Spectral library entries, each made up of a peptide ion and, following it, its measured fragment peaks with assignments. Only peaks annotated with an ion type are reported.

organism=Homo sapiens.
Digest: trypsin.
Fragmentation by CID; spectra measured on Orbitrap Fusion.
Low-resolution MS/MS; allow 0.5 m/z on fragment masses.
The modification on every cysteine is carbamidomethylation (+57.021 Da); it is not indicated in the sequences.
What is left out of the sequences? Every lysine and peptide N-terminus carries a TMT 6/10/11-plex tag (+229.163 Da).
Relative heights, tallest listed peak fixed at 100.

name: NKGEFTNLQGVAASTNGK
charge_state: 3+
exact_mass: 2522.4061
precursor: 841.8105
mz_array: [376.4, 433.3, 547.3, 625.6, 648.3, 649.4, 682.2, 735.3, 736.4, 746.2, 774.8, 789.4, 806.4, 807.4, 815.3, 824.2, 859.9, 877.3, 878.5, 895.2, 929.7, 938.8, 980.2, 989.2, 1033.3, 1034.3, 1046.0, 1362.6, 1363.6]
intensity_array: [4, 9, 14, 31, 18, 7, 40, 37, 14, 69, 92, 4, 41, 13, 14, 100, 87, 47, 22, 65, 9, 28, 15, 10, 22, 16, 10, 5, 4]
label: ["y1", "y2", "y3", "b7++", "y4", "y4 iso1", "b8++", "y5", "y5 iso1", "b9++", "b10++", "y6-NH3", "y6", "y6 iso1", "b11-H2O++ or b11-NH3++", "b11++", "b12++", "y7", "y7 iso1", "b13++", "b14-H2O++", "b14++", "b15-H2O++", "b15++", "y9", "y9 iso1", "b16++", "b8", "b8 iso1"]
Confidence in the match: 99%

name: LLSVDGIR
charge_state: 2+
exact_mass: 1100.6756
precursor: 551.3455
mz_array: [175.1, 315.3, 343.3, 345.2, 456.3, 457.3, 542.5, 624.5, 642.5, 646.3, 757.5, 759.3, 760.3]
intensity_array: [6, 3, 11, 76, 8, 3, 23, 4, 5, 8, 100, 11, 3]
label: ["y1", "a1", "b1", "y3", "b2", "b2 iso1", "prec-H2O++", "b4-H2O", "b4", "y6", "b5", "y7", "y7 iso1"]
Confidence in the match: 99%

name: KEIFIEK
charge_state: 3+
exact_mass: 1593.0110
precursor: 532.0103
mz_array: [376.3, 377.3, 440.0, 489.1, 504.4, 545.4, 610.1, 618.3]
intensity_array: [100, 22, 42, 73, 71, 23, 31, 33]
label: ["y1", "y1 iso1", "y5++", "b4++", "y6++", "b5++", "b6++", "y3"]
Confidence in the match: 95%